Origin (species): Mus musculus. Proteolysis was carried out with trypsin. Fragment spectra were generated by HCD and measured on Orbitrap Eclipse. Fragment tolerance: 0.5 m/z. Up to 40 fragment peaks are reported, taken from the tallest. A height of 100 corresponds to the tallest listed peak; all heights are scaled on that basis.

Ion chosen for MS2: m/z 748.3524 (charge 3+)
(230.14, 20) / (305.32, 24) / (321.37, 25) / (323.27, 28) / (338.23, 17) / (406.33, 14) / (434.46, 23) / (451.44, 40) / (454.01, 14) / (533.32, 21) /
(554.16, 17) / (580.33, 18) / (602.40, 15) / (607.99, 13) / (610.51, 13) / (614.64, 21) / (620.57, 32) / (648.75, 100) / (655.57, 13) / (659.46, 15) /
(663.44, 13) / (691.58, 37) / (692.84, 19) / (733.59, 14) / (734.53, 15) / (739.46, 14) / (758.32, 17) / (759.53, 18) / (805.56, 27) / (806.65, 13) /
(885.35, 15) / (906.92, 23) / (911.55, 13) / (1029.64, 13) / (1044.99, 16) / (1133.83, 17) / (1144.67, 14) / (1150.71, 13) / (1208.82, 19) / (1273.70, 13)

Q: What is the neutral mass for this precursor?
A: 2242.035 Da = 3 × (m/z − 1.00728).

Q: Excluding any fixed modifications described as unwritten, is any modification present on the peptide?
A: Yep: a TMTpro tag on the N-terminus and oxidation on M11.

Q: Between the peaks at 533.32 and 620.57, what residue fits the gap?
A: They sit 87.25 apart, and that matches serine (S) (residue mass 87.03).

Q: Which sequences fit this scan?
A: (+304.21)-EVSANTEDSTM(+15.99)SGYLYR
Match probability: 0.99

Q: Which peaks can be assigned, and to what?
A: 321.37 y2-NH3 | 338.23 y2 | 406.33 a1 | 434.46 b1 | 451.44 y3 | 533.32 b2 | 602.40 b3-H2O | 610.51 b9-H2O++ | 614.64 y4 | 620.57 b3 | 691.58 b4 | 734.53 b11-H2O++ | 758.32 y6 | 805.56 b5 | 806.65 b5 iso1 | 1150.71 b8 | 1208.82 y10